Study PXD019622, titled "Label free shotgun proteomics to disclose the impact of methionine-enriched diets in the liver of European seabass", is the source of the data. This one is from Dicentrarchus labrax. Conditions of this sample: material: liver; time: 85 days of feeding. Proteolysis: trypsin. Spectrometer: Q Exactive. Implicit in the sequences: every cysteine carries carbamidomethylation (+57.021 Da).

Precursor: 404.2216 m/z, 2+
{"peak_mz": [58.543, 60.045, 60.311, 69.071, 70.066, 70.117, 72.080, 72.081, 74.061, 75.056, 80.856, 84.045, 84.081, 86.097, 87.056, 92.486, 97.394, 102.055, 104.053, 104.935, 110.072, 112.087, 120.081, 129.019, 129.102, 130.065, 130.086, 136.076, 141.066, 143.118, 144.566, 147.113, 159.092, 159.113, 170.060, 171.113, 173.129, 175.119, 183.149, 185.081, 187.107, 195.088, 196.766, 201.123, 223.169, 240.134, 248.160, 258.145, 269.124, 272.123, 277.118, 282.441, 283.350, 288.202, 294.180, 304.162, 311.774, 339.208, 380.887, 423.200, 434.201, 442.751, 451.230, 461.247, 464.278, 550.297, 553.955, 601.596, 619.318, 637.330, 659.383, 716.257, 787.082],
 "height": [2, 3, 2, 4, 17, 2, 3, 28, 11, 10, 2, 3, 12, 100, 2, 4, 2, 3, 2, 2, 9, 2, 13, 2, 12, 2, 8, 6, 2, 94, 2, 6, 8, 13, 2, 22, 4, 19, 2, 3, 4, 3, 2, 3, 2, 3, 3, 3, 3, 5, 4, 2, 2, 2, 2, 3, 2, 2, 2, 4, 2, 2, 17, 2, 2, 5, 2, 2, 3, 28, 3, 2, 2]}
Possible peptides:
1. GISVFER	0.99
PTMs: none; Elemental formula: C36H58N10O11; Monoisotopic mass: 806.4287 Da; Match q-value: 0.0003; Protein's organism: Dicentrarchus labrax
Peak assignments: 60.045 = imm S, 72.081 = imm V, 84.045 = imm E-H2O, 86.097 = imm L/I, 102.055 = imm E, 112.087 = imm R-NH3, 120.081 = imm F, 143.118 = a2, 159.113 = internal SV-CO, 171.113 = b2, 173.129 = internal IS-CO, 175.119 = y1, 187.107 = internal SV, 201.123 = internal IS, 240.134 = b3-H2O, 258.145 = b3, 277.118 = internal FE, 304.162 = y2, 434.201 = y3-NH3, 451.230 = y3, 550.297 = y4, 619.318 = y5-H2O, 637.330 = y5